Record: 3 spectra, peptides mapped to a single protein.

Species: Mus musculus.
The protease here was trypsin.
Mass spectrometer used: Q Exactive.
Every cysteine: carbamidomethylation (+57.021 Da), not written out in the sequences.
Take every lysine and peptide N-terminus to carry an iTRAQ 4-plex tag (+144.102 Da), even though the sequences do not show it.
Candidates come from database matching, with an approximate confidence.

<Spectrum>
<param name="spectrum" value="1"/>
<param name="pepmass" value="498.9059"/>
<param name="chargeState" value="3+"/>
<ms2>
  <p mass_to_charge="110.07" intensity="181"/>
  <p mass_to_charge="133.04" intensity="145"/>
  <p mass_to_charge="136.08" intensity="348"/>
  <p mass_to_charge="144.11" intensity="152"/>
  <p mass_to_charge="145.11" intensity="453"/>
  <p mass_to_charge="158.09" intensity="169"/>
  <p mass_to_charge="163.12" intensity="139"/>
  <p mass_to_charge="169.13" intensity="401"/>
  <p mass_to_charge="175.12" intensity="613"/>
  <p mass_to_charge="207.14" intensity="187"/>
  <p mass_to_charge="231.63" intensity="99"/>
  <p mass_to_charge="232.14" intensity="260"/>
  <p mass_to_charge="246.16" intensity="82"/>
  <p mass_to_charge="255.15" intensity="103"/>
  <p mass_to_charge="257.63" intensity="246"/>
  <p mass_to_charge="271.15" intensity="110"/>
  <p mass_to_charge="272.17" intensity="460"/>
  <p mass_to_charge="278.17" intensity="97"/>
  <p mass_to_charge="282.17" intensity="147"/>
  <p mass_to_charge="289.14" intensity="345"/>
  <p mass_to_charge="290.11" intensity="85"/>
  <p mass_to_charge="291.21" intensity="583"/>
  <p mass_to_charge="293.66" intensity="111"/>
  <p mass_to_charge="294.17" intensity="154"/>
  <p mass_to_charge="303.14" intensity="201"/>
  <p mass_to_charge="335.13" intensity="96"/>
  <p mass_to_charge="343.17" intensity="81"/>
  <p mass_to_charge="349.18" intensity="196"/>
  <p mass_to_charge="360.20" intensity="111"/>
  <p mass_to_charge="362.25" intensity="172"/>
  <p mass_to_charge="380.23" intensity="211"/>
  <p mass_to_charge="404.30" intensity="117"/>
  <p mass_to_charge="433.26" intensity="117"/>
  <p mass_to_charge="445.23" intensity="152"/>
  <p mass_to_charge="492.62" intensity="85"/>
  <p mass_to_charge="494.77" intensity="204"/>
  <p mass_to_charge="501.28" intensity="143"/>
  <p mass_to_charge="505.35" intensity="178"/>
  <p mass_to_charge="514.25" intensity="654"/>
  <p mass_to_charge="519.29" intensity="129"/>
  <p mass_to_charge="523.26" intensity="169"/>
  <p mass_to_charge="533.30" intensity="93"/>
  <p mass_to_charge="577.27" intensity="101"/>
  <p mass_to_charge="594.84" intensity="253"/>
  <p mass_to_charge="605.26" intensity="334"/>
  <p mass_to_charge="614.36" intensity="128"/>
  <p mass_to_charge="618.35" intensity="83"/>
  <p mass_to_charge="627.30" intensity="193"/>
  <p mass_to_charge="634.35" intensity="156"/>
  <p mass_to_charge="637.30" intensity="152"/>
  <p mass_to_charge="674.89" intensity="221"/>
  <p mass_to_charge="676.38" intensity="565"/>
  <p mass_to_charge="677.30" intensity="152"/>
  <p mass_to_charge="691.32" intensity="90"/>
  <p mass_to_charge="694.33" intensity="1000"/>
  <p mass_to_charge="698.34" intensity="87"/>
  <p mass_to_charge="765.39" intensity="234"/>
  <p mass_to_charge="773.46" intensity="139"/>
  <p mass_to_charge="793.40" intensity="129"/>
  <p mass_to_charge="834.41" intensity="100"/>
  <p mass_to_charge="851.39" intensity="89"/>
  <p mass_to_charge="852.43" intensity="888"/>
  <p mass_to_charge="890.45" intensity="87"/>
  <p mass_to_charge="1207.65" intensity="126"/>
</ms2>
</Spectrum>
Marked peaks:
* 175.12 = y1
* 232.14 = y2
* 360.20 = y3
* 523.26 = y4
* 637.30 = y5
* 694.33 = y6
* 793.40 = y7
* 890.45 = y8
* 282.17 = b1
* 445.23 = b2
* 605.26 = b3
* 303.14 = b3 2+
* 158.09 = y1-NH3
* 343.17 = y3-NH3
* 677.30 = y6-NH3
* 577.27 = a3
* 335.13 = GNY internal
* 110.07 = imm H
* 133.04 = imm C(cam)
* 136.08 = imm Y
* 145.11 = tag ion
Peptide call: HYCPVGNYQGR 0.99

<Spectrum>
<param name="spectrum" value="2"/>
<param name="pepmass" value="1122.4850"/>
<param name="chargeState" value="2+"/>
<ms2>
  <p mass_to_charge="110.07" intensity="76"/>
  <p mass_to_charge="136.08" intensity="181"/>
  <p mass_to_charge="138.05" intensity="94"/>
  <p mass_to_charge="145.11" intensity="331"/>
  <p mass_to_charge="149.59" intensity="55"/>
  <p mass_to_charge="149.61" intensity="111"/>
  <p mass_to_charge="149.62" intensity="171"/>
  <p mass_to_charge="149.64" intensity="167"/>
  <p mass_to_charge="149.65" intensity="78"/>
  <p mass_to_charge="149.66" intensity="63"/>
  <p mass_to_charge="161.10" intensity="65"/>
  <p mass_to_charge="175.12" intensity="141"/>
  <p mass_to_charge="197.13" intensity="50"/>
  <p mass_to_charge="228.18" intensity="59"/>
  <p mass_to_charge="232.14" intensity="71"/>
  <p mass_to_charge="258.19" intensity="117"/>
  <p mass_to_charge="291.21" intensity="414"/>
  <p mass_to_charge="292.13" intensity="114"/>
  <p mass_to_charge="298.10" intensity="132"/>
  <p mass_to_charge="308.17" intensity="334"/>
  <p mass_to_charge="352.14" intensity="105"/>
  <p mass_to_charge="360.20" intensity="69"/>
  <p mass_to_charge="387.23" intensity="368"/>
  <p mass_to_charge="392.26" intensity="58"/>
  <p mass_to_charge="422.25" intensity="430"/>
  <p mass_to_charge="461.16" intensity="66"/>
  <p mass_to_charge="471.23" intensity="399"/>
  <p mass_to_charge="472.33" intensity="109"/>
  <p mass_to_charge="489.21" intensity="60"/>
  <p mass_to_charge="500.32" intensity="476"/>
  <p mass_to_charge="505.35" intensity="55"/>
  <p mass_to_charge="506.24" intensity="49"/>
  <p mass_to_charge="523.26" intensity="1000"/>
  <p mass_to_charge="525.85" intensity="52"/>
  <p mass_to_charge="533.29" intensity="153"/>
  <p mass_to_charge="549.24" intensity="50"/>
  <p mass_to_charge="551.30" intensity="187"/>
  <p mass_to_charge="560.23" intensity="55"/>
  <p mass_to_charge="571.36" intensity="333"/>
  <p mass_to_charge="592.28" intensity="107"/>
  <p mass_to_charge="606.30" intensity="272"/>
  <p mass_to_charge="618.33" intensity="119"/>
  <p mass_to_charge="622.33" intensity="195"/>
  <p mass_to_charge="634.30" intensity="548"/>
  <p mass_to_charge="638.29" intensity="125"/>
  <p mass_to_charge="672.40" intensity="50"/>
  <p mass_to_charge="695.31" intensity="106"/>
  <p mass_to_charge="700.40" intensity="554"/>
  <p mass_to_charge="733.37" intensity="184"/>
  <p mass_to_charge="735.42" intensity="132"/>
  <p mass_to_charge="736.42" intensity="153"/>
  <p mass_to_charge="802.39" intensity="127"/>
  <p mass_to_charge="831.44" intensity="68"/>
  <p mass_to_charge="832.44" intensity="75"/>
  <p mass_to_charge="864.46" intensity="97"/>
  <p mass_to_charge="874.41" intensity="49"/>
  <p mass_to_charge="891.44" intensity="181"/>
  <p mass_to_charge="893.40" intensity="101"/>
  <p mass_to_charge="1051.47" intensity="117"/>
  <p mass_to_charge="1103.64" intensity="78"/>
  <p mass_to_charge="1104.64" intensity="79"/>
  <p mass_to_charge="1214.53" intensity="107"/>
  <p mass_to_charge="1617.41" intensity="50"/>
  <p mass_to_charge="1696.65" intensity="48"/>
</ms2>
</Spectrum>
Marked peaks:
* 175.12 = y1
* 232.14 = y2
* 360.20 = y3
* 523.26 = y4
* 638.29 = y5
* 695.31 = y6
* 891.44 = y8
* 1051.47 = y9
* 1214.53 = y10
* 308.17 = b1
* 471.23 = b2
* 634.30 = b3
* 733.37 = b4
* 893.40 = b5
* 506.24 = y4-NH3
* 874.41 = y8-NH3
* 606.30 = a3
* 461.16 = CHY internal
* 560.23 = YVCH internal
* 110.07 = imm H
* 136.08 = imm Y
* 145.11 = tag ion
Peptide call: YYYVCHYCPVGN[+0.9840]YQGR 0.99

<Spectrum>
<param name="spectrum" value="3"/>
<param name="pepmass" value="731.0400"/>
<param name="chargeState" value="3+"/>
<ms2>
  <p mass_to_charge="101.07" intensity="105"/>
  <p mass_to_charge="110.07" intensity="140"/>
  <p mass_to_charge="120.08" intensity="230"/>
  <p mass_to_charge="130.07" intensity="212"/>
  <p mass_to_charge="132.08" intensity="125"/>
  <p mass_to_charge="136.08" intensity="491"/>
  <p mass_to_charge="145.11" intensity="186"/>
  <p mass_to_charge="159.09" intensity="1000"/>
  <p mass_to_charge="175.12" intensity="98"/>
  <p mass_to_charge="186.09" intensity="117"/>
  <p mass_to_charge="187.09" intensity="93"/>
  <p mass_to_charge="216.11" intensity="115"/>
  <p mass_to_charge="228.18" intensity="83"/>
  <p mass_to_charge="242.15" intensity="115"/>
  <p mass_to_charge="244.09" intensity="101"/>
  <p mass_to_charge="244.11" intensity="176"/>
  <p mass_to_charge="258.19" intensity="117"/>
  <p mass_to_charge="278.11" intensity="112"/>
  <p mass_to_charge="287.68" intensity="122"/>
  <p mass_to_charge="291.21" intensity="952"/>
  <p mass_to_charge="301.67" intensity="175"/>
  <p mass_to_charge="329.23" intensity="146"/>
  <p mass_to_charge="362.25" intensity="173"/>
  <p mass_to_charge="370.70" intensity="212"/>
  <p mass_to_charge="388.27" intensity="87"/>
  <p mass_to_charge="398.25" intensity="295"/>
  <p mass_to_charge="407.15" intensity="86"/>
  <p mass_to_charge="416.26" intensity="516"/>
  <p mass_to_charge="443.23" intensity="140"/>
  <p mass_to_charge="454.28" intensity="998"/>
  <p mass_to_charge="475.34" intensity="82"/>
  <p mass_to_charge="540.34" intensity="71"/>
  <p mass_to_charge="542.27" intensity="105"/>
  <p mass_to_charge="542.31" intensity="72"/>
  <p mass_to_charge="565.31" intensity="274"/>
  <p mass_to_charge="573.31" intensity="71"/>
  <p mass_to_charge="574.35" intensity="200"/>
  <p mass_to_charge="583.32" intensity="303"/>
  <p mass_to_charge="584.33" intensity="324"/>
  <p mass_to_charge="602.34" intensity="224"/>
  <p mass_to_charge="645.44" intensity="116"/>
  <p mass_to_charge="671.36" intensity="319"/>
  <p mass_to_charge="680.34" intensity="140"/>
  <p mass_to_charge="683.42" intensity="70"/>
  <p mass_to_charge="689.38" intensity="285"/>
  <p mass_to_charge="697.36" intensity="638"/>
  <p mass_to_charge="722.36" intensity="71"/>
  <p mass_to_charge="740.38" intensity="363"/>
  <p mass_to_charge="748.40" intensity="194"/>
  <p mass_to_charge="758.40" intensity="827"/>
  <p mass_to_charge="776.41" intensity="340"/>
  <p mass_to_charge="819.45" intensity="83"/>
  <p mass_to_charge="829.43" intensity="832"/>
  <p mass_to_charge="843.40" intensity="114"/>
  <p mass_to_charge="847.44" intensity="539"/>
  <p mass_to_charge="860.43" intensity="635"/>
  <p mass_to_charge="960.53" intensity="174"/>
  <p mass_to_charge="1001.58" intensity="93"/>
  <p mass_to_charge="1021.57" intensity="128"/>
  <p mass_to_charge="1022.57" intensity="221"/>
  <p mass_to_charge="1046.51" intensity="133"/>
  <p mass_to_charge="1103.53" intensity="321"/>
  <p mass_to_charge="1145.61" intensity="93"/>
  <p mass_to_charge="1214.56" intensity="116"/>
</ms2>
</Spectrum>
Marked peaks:
* 291.21 = y1
* 454.28 = y2
* 583.32 = y3
* 697.36 = y4
* 860.43 = y5
* 1046.51 = y6
* 1103.53 = y7
* 258.19 = b1
* 329.23 = b2
* 416.26 = b3
* 602.34 = b4
* 689.38 = b5
* 776.41 = b6
* 847.44 = b7
* 960.53 = b8
* 1145.61 = b10
* 565.31 = y3-H2O
* 680.34 = y4-NH3
* 843.40 = y5-NH3
* 1214.56 = y8-NH3
* 398.25 = b3-H2O
* 584.33 = b4-H2O
* 671.36 = b5-H2O
* 758.40 = b6-H2O
* 829.43 = b7-H2O
* 388.27 = a3
* 574.35 = a4
* 819.45 = a7
* 186.09 = QG internal
* 216.11 = GW-CO internal
* 242.15 = IQ internal
* 244.09 = NE internal
* 244.11 = GW internal
* 278.11 = YN internal
* 101.07 = imm Q
* 136.08 = imm Y
* 159.09 = imm W
* 145.11 = tag ion
Peptide call: LASWSSAIQGWYNEYK 0.99

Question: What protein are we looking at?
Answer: Cysteine-rich secretory protein 1 (Crisp1, Q03401).

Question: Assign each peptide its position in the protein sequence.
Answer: LASWSSAIQGWYNEYK (106-121), YYYVCHYCPVGNYQGR (164-179), HYCPVGNYQGR (169-179).

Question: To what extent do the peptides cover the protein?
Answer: 13% of the protein: 32 of 244 residues.